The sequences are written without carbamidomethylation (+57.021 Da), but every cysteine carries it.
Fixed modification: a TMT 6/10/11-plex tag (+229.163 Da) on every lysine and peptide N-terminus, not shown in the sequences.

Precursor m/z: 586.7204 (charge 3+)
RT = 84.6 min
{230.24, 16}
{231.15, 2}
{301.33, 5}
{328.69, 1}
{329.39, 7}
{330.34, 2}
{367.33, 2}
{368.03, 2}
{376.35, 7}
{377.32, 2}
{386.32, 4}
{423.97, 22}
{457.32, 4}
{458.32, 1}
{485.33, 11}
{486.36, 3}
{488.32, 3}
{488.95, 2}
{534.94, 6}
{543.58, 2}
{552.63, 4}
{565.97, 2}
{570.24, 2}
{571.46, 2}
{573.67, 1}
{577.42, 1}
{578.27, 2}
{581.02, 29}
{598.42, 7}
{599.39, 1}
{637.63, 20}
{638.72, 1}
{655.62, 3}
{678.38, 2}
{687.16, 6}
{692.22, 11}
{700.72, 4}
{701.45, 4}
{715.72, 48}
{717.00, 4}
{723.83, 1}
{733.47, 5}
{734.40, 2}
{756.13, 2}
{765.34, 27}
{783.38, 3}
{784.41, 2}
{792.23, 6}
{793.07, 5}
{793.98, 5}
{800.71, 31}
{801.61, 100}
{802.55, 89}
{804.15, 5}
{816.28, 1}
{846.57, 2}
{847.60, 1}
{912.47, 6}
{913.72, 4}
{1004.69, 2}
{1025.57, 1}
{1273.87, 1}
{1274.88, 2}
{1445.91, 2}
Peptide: VGVIGQEIKK
Conf.: 99%
Modified residues: only the fixed ones | Calculated monoisotopic mass: 1757.1383 Da | Precursor error: +0.6 ppm | Backbone bonds with an ion: 9 of 9 | Protein: NADH-dependent butanol dehydrogenase A (PAPYR_276, A0ABQ8UVA6) | Location: 20-29 | Taxon: Paratrimastix pyriformis | Observed mass: 1757.139 Da | Residues whose order the peaks leave open: none
Marked peaks:
376.35 y(1)
733.47 y(2)
367.33 y(2)^2
423.97 y(3)^2
488.32 y(4)^2
552.63 y(5)^2
1273.87 y(7)
637.63 y(7)^2
687.16 y(8)^2
715.72 y(9)^2
329.39 b(1)
386.32 b(2)
485.33 b(3)
598.42 b(4)
655.62 b(5)
783.38 b(6)
912.47 b(7)
692.22 b(9)^2
765.34 b(6)-H2O
301.33 a(1)
457.32 a(3)
377.32 y(1)+i
486.36 b(3)+i
599.39 b(4)+i
734.40 y(2)+i

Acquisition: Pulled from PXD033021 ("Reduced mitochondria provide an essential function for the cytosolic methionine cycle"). Species: Paratrimastix pyriformis. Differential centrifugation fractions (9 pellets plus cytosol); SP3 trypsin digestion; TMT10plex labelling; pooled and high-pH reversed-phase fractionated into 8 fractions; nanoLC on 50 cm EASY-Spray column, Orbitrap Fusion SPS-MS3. Proteins were cut into peptides with trypsin. Measured on Orbitrap Fusion (CID). Fragment m/z values are accurate only to about 0.5.